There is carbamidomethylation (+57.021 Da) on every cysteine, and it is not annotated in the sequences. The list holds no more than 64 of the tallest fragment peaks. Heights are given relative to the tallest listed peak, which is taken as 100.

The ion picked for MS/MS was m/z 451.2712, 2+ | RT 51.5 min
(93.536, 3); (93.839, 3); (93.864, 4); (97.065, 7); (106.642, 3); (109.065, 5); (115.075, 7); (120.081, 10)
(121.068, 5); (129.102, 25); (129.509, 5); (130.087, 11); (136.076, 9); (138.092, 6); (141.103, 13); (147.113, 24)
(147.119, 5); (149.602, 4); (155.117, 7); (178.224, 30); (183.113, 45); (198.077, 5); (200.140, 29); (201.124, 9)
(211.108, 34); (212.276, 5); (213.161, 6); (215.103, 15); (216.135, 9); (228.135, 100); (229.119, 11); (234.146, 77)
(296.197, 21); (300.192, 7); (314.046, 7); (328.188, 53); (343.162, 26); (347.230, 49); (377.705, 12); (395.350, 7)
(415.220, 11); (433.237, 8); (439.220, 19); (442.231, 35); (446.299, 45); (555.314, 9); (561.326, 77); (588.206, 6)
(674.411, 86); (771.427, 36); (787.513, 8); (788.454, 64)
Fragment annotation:
mz,ion
147.113,y1 +K
234.146,y2 +S
347.230,y3 +I
446.299,y4 +V
561.326,y5 +D
674.411,y6 +I
788.454,y7 +N
228.135,b2 +LN
555.314,b5 +IDV
129.102,y1-H2O
130.087,y1-NH3
216.135,y2-H2O
771.427,y7-NH3
211.108,b2-NH3
439.220,b4-NH3
200.140,a2
183.113,internal IS-H2O
201.124,internal IS
213.161,internal VI
215.103,internal DV
229.119,internal ID
300.192,internal VIS
328.188,internal IDV
343.162,internal NID
415.220,internal DVIS
442.231,internal NIDV
Sequence: LNIDVISK
Probability: 99%
Modified residues: none | Molecular formula: C40H72N10O13 | Bond coverage: 7 of 7 | Protein: Erythrocyte membrane protein (PBANKA_0804100, A0A509AJ26) | Protein's organism: Plasmodium berghei | Order not fixed by the main ion series: none

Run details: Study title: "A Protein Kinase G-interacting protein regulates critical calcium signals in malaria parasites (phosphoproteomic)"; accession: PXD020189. Origin (species): Plasmodium berghei ANKA. The sample: strain: ANKA. The peptides come from proteins digested with trypsin. The mass spectrometer was Orbitrap Fusion Lumos.